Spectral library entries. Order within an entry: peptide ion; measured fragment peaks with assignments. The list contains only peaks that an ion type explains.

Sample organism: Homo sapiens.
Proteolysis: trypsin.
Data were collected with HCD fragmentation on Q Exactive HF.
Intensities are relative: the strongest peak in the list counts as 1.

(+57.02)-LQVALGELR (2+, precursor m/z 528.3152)
84.045; 0.031 = immonium E-H2O
86.097; 0.168 = immonium L/I
101.071; 0.035 = immonium Q
143.118; 1.000 = a1+
158.092; 0.019 = y1-NH3+
175.119; 0.105 = y1+
200.139; 0.022 = internal QV-CO
228.135; 0.016 = internal QV
271.176; 0.068 = a2+
288.203; 0.134 = y2+
299.171; 0.227 = b2+
398.239; 0.033 = b3+
434.255; 0.032 = y8-H2O++
457.244; 0.017 = y4-NH3+
474.267; 0.100 = y4+
587.351; 0.085 = y5+
641.358; 0.015 = y6-NH3+
658.388; 0.271 = y6+
757.456; 0.388 = y7+
868.489; 0.067 = y8-NH3+
885.516; 0.116 = y8+
Chance of being right: 90%

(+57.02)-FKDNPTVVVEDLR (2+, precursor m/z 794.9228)
120.082; 0.108 = immonium F
175.119; 0.213 = y1+
177.102; 0.986 = a1+
288.203; 0.812 = y2+
333.192; 0.227 = b2+
448.218; 0.171 = b3+
532.271; 0.098 = y4+
562.262; 0.111 = b4+
631.343; 0.185 = y5+
692.874; 0.129 = y12++
730.411; 0.299 = y6+
829.476; 0.099 = y7+
1027.579; 1.000 = y9+
1141.621; 0.320 = y10+
1256.648; 0.704 = y11+
Chance of being right: 90%

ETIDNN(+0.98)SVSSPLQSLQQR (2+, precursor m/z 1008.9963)
175.120; 0.081 = y1+
187.108; 0.083 = internal SV
213.086; 0.089 = b2-H2O+
231.096; 0.057 = b2+
303.178; 0.068 = y2+
339.206; 0.064 = internal PLQ
431.240; 0.104 = y3+
544.321; 0.085 = y4+
631.352; 0.400 = y5+
759.414; 0.258 = y6+
969.550; 0.984 = y8+
1039.539; 0.097 = y9-NH3+
1056.593; 0.408 = y9+
1143.610; 1.000 = y10+
1242.684; 0.307 = y11+
1329.713; 0.511 = y12+
1444.754; 0.101 = y13+
1558.788; 0.250 = y14+
1673.792; 0.094 = y15+
Chance of being right: 85%
Also possible: ETIDN(+0.98)NSVSSPLQSLQQR (15%)